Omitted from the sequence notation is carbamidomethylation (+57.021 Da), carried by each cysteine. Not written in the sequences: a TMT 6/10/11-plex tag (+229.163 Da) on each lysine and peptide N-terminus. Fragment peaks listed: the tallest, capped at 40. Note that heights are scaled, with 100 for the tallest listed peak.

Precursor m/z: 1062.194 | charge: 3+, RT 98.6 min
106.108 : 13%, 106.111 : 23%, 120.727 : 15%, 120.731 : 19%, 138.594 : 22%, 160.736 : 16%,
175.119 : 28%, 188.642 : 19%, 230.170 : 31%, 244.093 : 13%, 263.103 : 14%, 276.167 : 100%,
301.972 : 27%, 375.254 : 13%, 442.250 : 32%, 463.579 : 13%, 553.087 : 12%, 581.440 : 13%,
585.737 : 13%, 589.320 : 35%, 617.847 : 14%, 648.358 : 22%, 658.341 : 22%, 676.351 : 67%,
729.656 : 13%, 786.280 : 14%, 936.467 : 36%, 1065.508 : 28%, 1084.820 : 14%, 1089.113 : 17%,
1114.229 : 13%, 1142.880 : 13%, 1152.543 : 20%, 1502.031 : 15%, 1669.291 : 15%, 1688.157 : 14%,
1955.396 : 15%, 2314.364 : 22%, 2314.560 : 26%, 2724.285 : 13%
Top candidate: PDFSPYESNGGSIVAIAGDDFAVIAADTR (90%)
Monoisotopic mass: 3183.5563 Da
Matched intensity: 51%
Bonds covered: 8 of 28
From protein: Proteasome subunit beta type-1 (Prosbeta6, P40304)
Position in protein: 20-48
Protein's organism: Drosophila melanogaster
Precursor neutral mass: 3183.560 Da
Specificity: one end was not made by the enzyme
Fragment matches: 175.119 -> y1 | 230.170 -> tag ion | 244.093 -> internal AGD | 263.103 -> internal DF | 276.167 -> y2 | 442.250 -> b2 | 589.320 -> b3 | 648.358 -> a4 | 658.341 -> b4-H2O | 676.351 -> b4 | 936.467 -> b6 | 1065.508 -> b7 | 1152.543 -> b8

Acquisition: Sample: Drosophila melanogaster. Sample details: material: whole embryos; time: 3-5 h after egg laying (post-MZT); extract: iPOND streptavidin pull-down of EdU-labelled nascent chromatin; multiplexed conditions: EdU pulse and thymidine chase replicates. Protease: trypsin. For these spectra the fragmentation method was HCD.